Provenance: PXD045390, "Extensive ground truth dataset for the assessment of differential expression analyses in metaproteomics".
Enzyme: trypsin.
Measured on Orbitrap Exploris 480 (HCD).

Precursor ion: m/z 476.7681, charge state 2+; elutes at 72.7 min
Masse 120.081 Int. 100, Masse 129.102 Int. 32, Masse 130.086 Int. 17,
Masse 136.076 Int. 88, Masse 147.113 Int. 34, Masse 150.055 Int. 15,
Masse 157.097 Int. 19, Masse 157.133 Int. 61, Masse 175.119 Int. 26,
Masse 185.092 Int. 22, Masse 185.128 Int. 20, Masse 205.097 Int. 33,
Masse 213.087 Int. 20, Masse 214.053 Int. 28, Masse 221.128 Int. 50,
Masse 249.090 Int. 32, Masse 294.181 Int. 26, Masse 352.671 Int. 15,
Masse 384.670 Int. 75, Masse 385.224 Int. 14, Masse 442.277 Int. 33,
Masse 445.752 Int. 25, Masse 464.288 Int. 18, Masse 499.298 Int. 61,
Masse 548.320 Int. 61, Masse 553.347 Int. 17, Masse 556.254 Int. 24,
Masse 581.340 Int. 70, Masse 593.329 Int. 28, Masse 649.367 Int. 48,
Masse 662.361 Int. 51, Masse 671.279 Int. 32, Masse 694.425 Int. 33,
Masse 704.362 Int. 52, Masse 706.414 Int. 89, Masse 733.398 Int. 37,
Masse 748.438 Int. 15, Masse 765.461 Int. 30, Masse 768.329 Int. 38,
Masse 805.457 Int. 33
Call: FGVTPIYR (confidence 99%)
Modifications: none | Calculated mass: 951.5178 Da | Precursor mass error: +4.0 ppm | Explained intensity: 27% | Bonds covered: 5 of 7 | Observed mass: 951.522 Da | Residues whose order the peaks leave open: P5-Y7
Ion assignments:
- y1+, 175.119
- y4+, 548.320
- y5+, 649.367
- y6+, 748.438
- y7+, 805.457
- b2+, 205.097
- Imm-F, 120.081
- Imm-Y, 136.076
Probably mixed in: ERVPVIAYGPGIR, 3+, precursor 476.28. Ions: y4+ 442.277, y5+ 499.298, b5+ 581.340, y6+ 662.361, b6+ 694.425, y7+ 733.398, b7+ 765.461